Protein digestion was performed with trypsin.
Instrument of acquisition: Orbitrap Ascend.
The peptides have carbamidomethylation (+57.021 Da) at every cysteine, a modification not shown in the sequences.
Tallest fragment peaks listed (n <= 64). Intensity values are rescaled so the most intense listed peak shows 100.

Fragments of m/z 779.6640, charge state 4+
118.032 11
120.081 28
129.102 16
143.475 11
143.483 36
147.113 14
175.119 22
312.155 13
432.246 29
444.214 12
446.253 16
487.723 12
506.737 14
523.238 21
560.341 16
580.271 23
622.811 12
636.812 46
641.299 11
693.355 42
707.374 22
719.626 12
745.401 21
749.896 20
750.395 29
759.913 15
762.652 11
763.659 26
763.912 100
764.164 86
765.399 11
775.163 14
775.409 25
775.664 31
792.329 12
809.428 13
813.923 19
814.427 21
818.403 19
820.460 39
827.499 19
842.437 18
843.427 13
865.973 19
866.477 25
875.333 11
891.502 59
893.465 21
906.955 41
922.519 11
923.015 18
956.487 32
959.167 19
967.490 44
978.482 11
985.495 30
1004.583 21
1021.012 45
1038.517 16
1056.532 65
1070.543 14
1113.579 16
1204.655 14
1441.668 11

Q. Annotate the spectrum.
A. 147.113: y1 +K | 432.246: y4 +PTS | 560.341: y5 +K | 707.374: y6 +M[Oxidation] | 820.460: y7 +L | 891.502: y8 +A | 446.253: y8²⁺ | 1004.583: y9 +I | 1204.655: y11 +EA | 745.401: y14²⁺ +GEV | 809.428: y15²⁺ +Q | 865.973: y16²⁺ +L | 922.519: y17²⁺ +I | 506.737: b9²⁺ | 580.271: b10²⁺ +F | 636.812: b11²⁺ +L | 693.355: b12²⁺ +I | 749.896: b13²⁺ +L | 813.923: b14²⁺ +Q | 842.437: b15²⁺ +G | 906.955: b16²⁺ +E | 956.487: b17²⁺ +V | 1021.012: b18²⁺ +E | 1056.532: b19²⁺ +A | 129.102: y1-H2O | 827.499: y8-CH4SO | 763.659: precursor-CH4SO⁴⁺ | 775.163: precursor-H2O⁴⁺ | 775.409: precursor-NH3⁴⁺ | 120.081: imm F | 750.395: b13²⁺+i | 775.664: precursor-NH3⁴⁺+i | 814.427: b14²⁺+i | 866.477: y16²⁺+i | 923.015: y17²⁺+i

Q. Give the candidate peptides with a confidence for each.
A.
#1 AGIDM[Oxidation]THNRFLILQGEVEAIALM[Oxidation]KPTSK: 99%